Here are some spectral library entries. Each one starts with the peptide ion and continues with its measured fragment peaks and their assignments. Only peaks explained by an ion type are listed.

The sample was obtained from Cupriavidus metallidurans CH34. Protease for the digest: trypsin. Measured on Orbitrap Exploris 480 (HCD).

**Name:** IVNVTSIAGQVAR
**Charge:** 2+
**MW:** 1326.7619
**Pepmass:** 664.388
ProductMz abundance assignment
902.503 100.00 y9
801.453 67.22 y8
175.119 66.03 y1
1115.618 56.15 y11
327.204 44.70 b3
185.165 44.06 a2
601.348 34.91 y6
213.160 33.91 b2
530.305 27.24 y5
345.225 21.43 y3
1001.569 21.14 y10
855.508 19.49 b9
714.422 18.25 y7
ID confidence: confident, 99%

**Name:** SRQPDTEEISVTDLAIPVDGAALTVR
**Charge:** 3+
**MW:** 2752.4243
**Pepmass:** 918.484
ProductMz abundance assignment
998.562 100.00 y10
687.415 18.20 y7
1056.494 14.10 b9
802.442 13.39 y8
1111.657 12.89 y11
1458.671 12.25 b13
943.409 11.24 b8
499.785 8.97 y10++
1182.686 8.59 y12
563.261 8.53 b10-H2O++
1125.517 7.78 b10-H2O
1642.794 7.48 b15
612.796 6.30 b11-H2O++
1143.528 6.14 b10
901.514 5.78 y9
1755.884 5.76 b16
1727.887 5.38 a16
1242.592 5.35 b11
730.339 5.25 b13++ M+1
729.840 5.18 b13++
572.272 4.70 b10++
201.123 4.64 internal IS
197.128 4.48 internal PV
814.369 4.24 b7
672.319 4.10 b12++
312.155 4.05 internal PVD
403.181 3.91 internal SVTD
720.834 3.87 b13-H2O++
528.752 3.78 b9++
472.206 3.64 b8++
663.319 3.43 b12-H2O++
584.278 3.33 b5
330.166 3.19 internal EIS
229.117 3.10 internal DL
217.081 2.72 internal DT
685.318 2.55 b6
372.199 2.46 b3
1614.787 2.33 a15
1214.599 2.29 a11
375.234 2.10 y3
1511.831 2.10 y15
300.156 2.08 internal DLA
211.144 2.05 internal IP
812.904 2.03 b15-H2O++
213.087 1.87 internal PD
511.250 1.85 internal PVDGAA
980.554 1.81 y10-H2O
813.390 1.81 b15-NH3++
1343.630 1.77 b12
621.801 1.73 b11++
ID confidence: confident, 99%

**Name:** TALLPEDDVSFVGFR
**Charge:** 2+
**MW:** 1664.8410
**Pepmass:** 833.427
ProductMz abundance assignment
1267.594 100.00 y11
286.176 66.02 b3
173.092 62.35 b2
811.448 18.46 y7
1041.500 17.82 b10
926.478 16.08 y8
175.119 14.88 y1
712.382 14.71 y6
227.102 12.52 internal PE
1170.570 12.45 b11-H2O
268.166 11.00 b3-H2O
157.134 10.49 internal AL-CO
199.108 9.48 internal PE-CO
634.303 8.91 y11++
183.150 8.35 internal LP-CO
379.208 7.82 y3
185.129 7.70 internal AL
457.159 7.53 internal PEDD
1380.690 6.47 y12
340.188 6.16 internal LPE
381.252 6.02 b4-H2O
211.145 5.78 internal LP
342.131 5.45 internal PED
334.176 5.20 internal VSF
235.109 4.91 internal SF
478.274 4.73 y4
ID confidence: confident, 99%

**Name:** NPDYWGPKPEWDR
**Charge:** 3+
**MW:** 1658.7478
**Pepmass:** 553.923
ProductMz abundance assignment
702.321 100.00 y5
175.119 44.48 y1
492.750 30.59 y8++
724.840 24.63 y11++
159.091 22.50 Imm-W
213.087 19.19 internal PD
476.226 19.15 y3
984.489 18.24 y8
605.268 16.56 y4
226.156 14.53 internal PK
585.788 14.27 y9++
155.082 13.96 internal GP
351.664 13.65 y5++
212.104 12.48 b2
667.317 12.38 y10++
927.459 11.87 y7
515.909 10.93 y12+++
830.407 10.55 y6
195.078 9.58 b2-NH3
ID confidence: confident, 99%